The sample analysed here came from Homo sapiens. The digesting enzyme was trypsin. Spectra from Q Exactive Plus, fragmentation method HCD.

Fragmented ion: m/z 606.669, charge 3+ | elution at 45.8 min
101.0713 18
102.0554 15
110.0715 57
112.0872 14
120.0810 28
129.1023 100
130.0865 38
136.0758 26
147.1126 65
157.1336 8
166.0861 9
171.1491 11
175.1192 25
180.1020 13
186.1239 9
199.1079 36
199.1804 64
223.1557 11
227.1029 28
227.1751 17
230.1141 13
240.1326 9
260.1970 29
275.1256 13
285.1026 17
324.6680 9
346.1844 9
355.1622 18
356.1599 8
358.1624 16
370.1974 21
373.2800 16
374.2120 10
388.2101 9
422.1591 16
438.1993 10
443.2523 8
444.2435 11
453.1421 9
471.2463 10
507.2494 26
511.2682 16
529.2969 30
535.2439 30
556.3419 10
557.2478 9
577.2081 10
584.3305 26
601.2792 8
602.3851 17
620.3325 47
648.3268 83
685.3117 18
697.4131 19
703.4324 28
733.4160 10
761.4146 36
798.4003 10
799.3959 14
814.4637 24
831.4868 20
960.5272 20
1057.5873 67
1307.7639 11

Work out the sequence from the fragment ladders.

The neutral mass calculated from the precursor m/z 606.669 and charge 3+ is 1816.985 Da.

y ions in order from the C-terminus, measured from water plus a proton (19.018):
y1 147.1126: +128.0948 = K
y2 260.1970: +113.0844 = L/I
y3 373.2800: +113.0830 = L/I
y5 602.3851: +229.1051 = maybe Q + T; order not shown
y6 703.4324: +101.0473 = T
y7 831.4868: +128.0544 = Q
y8 960.5272: +129.0404 = E
y9 1057.5873: +97.0601 = P
Difference between MH+ and the last y ion: 760.41 = a stretch of undetermined residues

b series, read from the N-terminus, starting from a proton (1.007):
b2 227.1751: +226.1678 = tentatively L/I + L/I
b3 374.2120: +147.0369 = M(+15.99)
b4 511.2682: +137.0562 = H
b5 648.3268: +137.0586 = H
b6 761.4146: +113.0878 = L/I

Combined: [226.1678]M[Oxidation]HHLPEQT[229.1051]LLK. These steps give only the mass of each gap. I and L are not distinguished.

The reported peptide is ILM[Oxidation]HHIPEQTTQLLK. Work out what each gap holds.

IL accounts for the 226.1678 gap (calc. 226.168).
TQ accounts for the 229.1051 gap (calc. 229.106).
Its calculated mass is 1816.987 Da, and the precursor gives 1816.985.

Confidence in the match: 0.99
Annotated peaks: 101.0713 [imm. Q]; 102.0554 [imm. E]; 110.0715 [imm. H]; 129.1023 [y1-H2O]; 130.0865 [y1-NH3]; 147.1126 [y1]; 199.1079 [int. PE-CO]; 199.1804 [a2]; 227.1029 [int. PE]; 227.1751 [b2]; 230.1141 [int. QT]; 260.1970 [y2]; 275.1256 [int. HH]; 285.1026 [int. M[Oxidation]H]; 324.6680 [b5++]; 355.1622 [int. PEQ]; 373.2800 [y3]; 374.2120 [b3]; 388.2101 [int. HHI]; 422.1591 [int. M[Oxidation]HH]; 444.2435 [int. TTQL]; 511.2682 [b4]; 529.2969 [y9++]; 535.2439 [int. LM[Oxidation]HH]; 584.3305 [b5-CH4SO]; 602.3851 [y5]; 620.3325 [a5]; 648.3268 [b5]; 685.3117 [int. PEQTTQ]; 697.4131 [b6-CH4SO]; 703.4324 [y6]; 733.4160 [a6]; 761.4146 [b6]; 814.4637 [y7-NH3]; 831.4868 [y7]; 960.5272 [y8]; 1057.5873 [y9]